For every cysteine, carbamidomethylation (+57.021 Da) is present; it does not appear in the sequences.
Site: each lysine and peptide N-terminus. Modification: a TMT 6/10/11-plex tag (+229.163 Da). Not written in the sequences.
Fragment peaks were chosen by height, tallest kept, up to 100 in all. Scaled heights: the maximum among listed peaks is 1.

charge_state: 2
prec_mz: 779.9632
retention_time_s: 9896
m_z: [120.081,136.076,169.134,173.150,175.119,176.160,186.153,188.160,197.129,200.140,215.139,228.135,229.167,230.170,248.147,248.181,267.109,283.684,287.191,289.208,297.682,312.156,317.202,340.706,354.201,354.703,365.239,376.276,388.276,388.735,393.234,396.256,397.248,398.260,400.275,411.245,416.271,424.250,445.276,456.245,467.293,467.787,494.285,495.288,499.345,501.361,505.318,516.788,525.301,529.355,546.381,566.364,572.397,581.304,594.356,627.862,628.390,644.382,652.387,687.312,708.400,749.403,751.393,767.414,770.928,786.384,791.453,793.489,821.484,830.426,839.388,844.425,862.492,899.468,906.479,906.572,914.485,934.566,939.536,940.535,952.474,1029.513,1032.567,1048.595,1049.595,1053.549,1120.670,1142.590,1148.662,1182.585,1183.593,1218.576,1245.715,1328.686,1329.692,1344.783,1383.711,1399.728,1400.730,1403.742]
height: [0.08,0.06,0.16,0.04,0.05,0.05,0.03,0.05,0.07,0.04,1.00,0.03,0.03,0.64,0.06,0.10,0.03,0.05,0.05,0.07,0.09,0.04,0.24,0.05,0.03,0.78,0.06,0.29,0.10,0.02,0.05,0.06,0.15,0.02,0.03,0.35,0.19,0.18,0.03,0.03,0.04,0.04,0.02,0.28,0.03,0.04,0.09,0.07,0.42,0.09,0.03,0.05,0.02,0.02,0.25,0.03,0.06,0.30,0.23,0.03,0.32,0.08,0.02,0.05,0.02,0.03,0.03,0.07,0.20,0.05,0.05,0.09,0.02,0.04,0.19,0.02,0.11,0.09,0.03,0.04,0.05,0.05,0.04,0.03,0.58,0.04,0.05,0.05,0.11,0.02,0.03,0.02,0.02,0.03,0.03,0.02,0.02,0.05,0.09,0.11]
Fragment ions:
| m/z | ion |
|---|---|
| 215.139 | y2 +PV |
| 287.191 | b1 +G |
| 424.250 | b2 +H |
| 495.288 | b3 +A |
| 594.356 | b4 +V |
| 708.400 | b5 +N |
| 821.484 | b6 +L |
| 411.245 | b6(2+) |
| 934.566 | b7 +L |
| 467.787 | b7(2+) |
| 1049.595 | b8 +D |
| 525.301 | b8(2+) |
| 1148.662 | b9 +V |
| 1245.715 | b10 +P |
| 1344.783 | b11 +V |
| 197.129 | y2-H2O |
| 627.862 | y12-H2O(2+) |
| 1032.567 | b8-NH3 |
| 516.788 | b8-NH3(2+) |
| 396.256 | a2 |
| 467.293 | a3 |
| 566.364 | a4 |
| 793.489 | a6 |
| 906.572 | a7 |
| 1120.670 | a9 |
| 312.156 | internal DVP |
| 456.245 | internal NLLD |
| 230.170 | whole tag |
Best candidate: GHAVNLLDVPVPV (99%)
Mods: only the fixed ones
Calculated mass: 1557.9082 Da
Precursor mass error: +2.4 ppm
Matched intensity: 48%
Cleavages seen: 11 of 12
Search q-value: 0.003
Protein match: Dynamin-1-like protein (DNM1L, O00429)
Residues: 620-632
Taxon: Homo sapiens
Precursor neutral mass: 1557.912 Da
Peptide ends: one end was not made by the enzyme

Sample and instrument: Species of origin: Homo sapiens. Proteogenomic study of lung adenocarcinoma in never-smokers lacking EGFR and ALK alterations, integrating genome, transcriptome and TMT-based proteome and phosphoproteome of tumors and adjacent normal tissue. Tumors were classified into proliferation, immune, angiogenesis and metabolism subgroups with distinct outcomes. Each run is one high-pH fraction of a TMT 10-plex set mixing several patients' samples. The sample: material: lung tissue; clinical group: never-smoker lung adenocarcinoma without EGFR or ALK alteration; extract: tryptic peptides, high-pH reversed-phase fraction, global proteome; fraction: 23. Cleaved with trypsin. Instrument used: Q Exactive. Fragmentation used: HCD.